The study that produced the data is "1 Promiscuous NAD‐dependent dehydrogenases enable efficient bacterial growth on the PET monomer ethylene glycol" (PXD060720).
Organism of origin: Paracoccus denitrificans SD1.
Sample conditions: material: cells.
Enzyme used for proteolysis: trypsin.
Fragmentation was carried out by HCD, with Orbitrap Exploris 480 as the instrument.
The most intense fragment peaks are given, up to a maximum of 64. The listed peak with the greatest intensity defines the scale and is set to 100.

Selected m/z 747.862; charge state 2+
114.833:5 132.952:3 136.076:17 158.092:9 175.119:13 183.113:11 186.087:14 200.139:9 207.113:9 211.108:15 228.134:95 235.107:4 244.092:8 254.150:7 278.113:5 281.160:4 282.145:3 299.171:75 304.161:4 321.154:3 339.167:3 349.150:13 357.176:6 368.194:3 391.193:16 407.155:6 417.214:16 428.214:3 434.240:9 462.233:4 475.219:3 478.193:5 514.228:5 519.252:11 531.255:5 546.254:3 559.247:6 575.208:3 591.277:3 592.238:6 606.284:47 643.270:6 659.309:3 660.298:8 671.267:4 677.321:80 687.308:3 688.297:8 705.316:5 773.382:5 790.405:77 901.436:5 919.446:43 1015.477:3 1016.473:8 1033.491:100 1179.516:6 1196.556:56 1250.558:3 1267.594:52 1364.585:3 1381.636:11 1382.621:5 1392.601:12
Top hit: INAYNELASQSER
Chance of being right: 0.99
Mods: none; Formula: C62H99N19O24; Monoisotopic mass: 1493.7110 Da; Protein's organism: Paracoccus denitrificans; Neutral mass: 1493.709 Da
Annotation: y1 175.12; y2 304.16; y3 391.19; y4 519.25; y5 606.28; y6 677.32; y6^2 339.17; y7 790.41; y8 919.45; y9 1033.49; y10 1196.56; y11 1267.59; y12 1381.64; b2 228.13; b3 299.17; b4 462.23; b6 705.32; y1-NH3 158.09; y6-H2O 659.31; y6-NH3 660.30; y7-NH3 773.38; y8-H2O 901.44; y9-H2O 1015.48; y9-NH3 1016.47; y11-NH3 1250.56; b2-NH3 211.11; b3-H2O 281.16; b3-NH3 282.15; b5-NH3 559.25; b6-H2O 687.31; b6-NH3 688.30; a2 200.14; a4 434.24; internal NA 186.09; internal AY-CO 207.11; internal AY 235.11; internal NE 244.09; internal YN 278.11; internal NAY 349.15; internal NEL 357.18; internal YNE 407.16; internal NELA 428.21; internal AYNE 478.19; imm Y 136.08